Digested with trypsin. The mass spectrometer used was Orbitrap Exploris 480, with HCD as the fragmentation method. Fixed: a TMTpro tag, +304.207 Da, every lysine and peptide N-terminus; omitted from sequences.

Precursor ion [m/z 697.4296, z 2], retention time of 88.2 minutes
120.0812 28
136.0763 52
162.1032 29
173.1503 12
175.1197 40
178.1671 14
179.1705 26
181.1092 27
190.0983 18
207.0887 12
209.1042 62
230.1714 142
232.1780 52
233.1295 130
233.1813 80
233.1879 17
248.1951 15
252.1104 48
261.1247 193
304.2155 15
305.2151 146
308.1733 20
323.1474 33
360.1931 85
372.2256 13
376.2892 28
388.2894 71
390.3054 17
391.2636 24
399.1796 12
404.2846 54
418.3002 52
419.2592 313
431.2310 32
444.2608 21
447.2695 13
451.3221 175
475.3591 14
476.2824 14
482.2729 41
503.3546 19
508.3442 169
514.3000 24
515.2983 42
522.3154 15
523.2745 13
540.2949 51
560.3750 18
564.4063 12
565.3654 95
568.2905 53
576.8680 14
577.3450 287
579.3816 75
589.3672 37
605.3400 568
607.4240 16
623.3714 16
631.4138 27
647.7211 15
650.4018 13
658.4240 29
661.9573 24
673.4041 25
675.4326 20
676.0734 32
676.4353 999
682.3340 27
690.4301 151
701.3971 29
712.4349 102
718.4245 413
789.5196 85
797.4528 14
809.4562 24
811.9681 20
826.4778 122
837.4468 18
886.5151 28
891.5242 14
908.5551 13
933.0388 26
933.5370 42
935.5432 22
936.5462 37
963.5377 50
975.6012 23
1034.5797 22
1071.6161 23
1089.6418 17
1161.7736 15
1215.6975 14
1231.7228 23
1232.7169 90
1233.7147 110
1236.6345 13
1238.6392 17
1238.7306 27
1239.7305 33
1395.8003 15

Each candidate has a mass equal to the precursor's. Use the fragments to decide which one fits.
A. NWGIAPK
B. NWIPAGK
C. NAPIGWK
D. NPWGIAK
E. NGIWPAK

B, sequence NWIPAGK. Match counts for b and y ions: 5 for A, 10 for B, 3 for C, 3 for D and 5 for E.

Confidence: 0.99
Marked peaks: tag ion at 305.2151; a(1) at 391.2636; b(1) at 419.2592; y(1) at 451.3221; y(2) at 508.3442; a(2) at 577.3450; y(3) at 579.3816; b(2) at 605.3400; y(4)-H2O at 658.4240; y(4) at 676.4353; a(3) at 690.4301; b(3)-NH3 at 701.3971; b(3) at 718.4245; y(5) at 789.5196; b(5) at 886.5151; y(6) at 975.6012